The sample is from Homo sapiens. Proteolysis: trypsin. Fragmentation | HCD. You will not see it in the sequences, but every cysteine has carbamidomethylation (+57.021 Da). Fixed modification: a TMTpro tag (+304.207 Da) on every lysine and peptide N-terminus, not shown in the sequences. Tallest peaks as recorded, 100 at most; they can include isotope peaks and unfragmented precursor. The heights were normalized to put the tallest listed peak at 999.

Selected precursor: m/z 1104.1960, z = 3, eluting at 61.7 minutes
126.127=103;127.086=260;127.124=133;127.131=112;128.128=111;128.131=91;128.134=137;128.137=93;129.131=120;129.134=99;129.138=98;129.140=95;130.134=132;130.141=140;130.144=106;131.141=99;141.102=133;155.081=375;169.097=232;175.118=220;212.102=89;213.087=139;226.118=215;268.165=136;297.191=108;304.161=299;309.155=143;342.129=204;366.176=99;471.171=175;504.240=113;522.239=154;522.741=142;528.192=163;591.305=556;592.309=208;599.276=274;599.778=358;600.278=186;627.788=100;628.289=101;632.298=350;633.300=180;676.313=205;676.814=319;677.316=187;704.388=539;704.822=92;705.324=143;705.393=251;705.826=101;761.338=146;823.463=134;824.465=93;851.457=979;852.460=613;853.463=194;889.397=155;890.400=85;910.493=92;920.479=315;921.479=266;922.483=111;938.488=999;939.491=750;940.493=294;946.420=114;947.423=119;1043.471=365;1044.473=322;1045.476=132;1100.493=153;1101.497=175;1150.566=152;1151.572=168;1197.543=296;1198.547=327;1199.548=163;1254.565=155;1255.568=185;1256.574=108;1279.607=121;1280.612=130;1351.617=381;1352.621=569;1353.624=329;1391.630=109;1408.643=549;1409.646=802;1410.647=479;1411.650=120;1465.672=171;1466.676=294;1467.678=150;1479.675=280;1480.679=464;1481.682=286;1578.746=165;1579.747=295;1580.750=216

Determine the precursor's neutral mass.
A neutral mass of 3309.566 Da follows from (m/z − 1.00728) × 3.

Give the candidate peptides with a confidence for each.
#1 GNDLFSPDEEGPAVVAGPGPGPGGAEGAAEER (very strong)

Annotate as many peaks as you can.
175.12 y1+, 304.16 y2+, 504.24 y4+, 632.30 y6+, 761.34 y7+, 889.40 y9+, 946.42 y10+, 1043.47 y11+, 522.24 y11++, 1100.49 y12+, 1197.54 y13+, 599.28 y13++, 1254.57 y14+, 627.79 y14++, 1351.62 y15+, 676.31 y15++, 704.82 y16++, 1479.68 y17+, 1578.75 y18+, 591.31 b3+, 704.39 b4+, 851.46 b5+, 938.49 b6+, 1150.57 b8+, 1279.61 b9+, 1408.64 b10+, 1465.67 b11+, 1409.65 y30-NH3++, 920.48 b6-H2O+, 1391.63 b10-NH3+, 823.46 a5+, 910.49 a6+, 127.09 internal GP-CO, 141.10 internal PA-CO, 155.08 internal GP, 169.10 internal PA, 212.10 internal GPG, 213.09 internal PD, 226.12 internal GPA, 268.17 internal PAV, 309.16 internal GPGP, 342.13 internal PDE, 366.18 internal PGPGG, 471.17 internal PDEE, 528.19 internal PDEEG, 126.13 reporter, 127.12 reporter, 127.13 reporter, 128.13 reporter, 128.13 reporter, 128.13 reporter, 128.14 reporter, 129.13 reporter, 129.13 reporter, 129.14 reporter, 129.14 reporter, 130.13 reporter, 130.14 reporter, 130.14 reporter, 131.14 reporter, 522.74 y11++ 13C, 592.31 b3+ 13C, 599.78 y13++ 13C, 600.28 y13++ 13C2, 628.29 y14++ 13C, 633.30 y6+ 13C, 676.81 y15++ 13C, 677.32 y15++ 13C2, 705.32 y16++ 13C, 705.39 b4+ 13C, 705.83 y16++ 13C2, 824.47 a5+ 13C, 852.46 b5+ 13C, 853.46 b5+ 13C2, 890.40 y9+ 13C, 921.48 b6-H2O+ 13C, 922.48 b6-H2O+ 13C2, 939.49 b6+ 13C, 940.49 b6+ 13C2, 947.42 y10+ 13C, 1044.47 y11+ 13C, 1045.48 y11+ 13C2, 1101.50 y12+ 13C, 1151.57 b8+ 13C, 1198.55 y13+ 13C, 1199.55 y13+ 13C2, 1255.57 y14+ 13C, 1256.57 y14+ 13C2, 1280.61 b9+ 13C, 1352.62 y15+ 13C, 1353.62 y15+ 13C2, 1466.68 b11+ 13C, 1467.68 b11+ 13C2, 1480.68 y17+ 13C, 1481.68 y17+ 13C2, 1579.75 y18+ 13C, 1580.75 y18+ 13C2

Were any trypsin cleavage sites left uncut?
No site was missed.

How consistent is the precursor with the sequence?
m/z calculated: 1104.1976. Resulting error: -1.5 ppm.

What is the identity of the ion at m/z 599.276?
The peak at m/z 599.276 is assigned to y13++, which represents the last 13 residues (PGPGGAEGAAEER), charge 2+.